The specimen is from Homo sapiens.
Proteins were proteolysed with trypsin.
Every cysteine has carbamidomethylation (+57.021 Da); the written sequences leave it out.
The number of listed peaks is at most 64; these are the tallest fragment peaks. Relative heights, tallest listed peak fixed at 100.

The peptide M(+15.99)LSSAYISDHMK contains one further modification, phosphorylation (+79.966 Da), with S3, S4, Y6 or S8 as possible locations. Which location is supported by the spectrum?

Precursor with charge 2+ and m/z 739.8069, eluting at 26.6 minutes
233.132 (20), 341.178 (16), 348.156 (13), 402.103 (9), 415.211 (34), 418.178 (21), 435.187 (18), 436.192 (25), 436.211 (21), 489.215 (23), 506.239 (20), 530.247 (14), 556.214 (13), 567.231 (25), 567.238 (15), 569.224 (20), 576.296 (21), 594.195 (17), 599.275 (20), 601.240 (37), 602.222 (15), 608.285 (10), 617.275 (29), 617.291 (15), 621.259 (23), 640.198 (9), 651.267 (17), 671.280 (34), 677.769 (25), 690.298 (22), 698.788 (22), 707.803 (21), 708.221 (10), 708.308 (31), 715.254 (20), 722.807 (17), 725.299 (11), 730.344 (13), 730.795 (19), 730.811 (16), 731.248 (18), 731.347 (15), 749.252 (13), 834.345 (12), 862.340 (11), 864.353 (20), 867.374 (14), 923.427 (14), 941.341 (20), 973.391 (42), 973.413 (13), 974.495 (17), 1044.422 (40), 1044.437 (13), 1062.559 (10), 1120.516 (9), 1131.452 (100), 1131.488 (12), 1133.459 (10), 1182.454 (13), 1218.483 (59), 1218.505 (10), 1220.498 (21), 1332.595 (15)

Checked against b4 at 435.187, y7 at 973.391 and y8 at 1044.422: Y6 fits, no fit for S4. y5 at 617.275, y6 at 730.344 and b6 at 749.252: consistent with Y6, not with S8. ion(s): y7 at 973.391, y8 at 1044.422 and y9 at 1131.452 | fits: Y6 | does not fit: S3. The site turns out to be Y6: M(+15.99)LSSAY(+79.97)ISDHMK.

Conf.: 99%
Ions assigned:
415.211	y3 +HMK
530.247	y4 +D
617.275	y5 +S
730.344	y6 +I
973.391	y7 +Y(+79.97)
1044.422	y8 +A
1131.452	y9 +S
1218.483	y10 +S
348.156	b3 +M(+15.99)LS
435.187	b4 +S
749.252	b6 +AY(+79.97)
862.340	b7 +I
601.240	b10 2+ +SDH
731.248	b6-H2O
233.132	a2
834.345	a7
707.803	precursor-CH4SO 2+
730.795	precursor-H2O 2+
402.103	int. SAY(+79.97)
708.308	precursor-CH4SO 2+ 13C